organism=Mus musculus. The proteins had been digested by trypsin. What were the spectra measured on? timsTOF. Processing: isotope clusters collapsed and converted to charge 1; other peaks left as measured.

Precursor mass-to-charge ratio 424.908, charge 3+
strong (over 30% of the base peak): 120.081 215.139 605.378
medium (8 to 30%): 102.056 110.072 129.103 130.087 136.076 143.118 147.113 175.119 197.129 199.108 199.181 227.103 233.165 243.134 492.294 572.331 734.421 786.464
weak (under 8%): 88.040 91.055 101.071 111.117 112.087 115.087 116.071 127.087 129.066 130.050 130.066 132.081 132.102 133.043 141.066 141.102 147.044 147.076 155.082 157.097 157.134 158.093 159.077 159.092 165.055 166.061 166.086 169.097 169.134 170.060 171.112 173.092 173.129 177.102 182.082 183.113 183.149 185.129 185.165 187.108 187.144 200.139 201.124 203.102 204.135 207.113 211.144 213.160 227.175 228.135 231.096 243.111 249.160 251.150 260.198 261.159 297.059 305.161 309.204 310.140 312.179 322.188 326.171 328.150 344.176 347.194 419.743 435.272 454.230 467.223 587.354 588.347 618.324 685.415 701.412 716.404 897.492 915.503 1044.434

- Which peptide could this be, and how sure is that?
  FLPETIFLHR
Match probability: 99%

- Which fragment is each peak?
  120.081 immonium F, 175.119 y1, 233.165 a2, 110.072 immonium H, 786.464 y6, 102.056 immonium E, 572.331 y4, 915.503 y7, 312.179 y2, 328.150 PET internal, 261.159 b2, 685.415 y5, 158.093 y1-NH3, 310.140 PET-H2O internal, 112.087 immonium R-NH3, 897.492 y7-H2O

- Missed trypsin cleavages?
  Missed sites: 0.

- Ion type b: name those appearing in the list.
  b2.

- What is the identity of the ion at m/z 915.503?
  The annotation at m/z 915.503 is y7, which stands for the last 7 residues (ETIFLHR), charge 1+.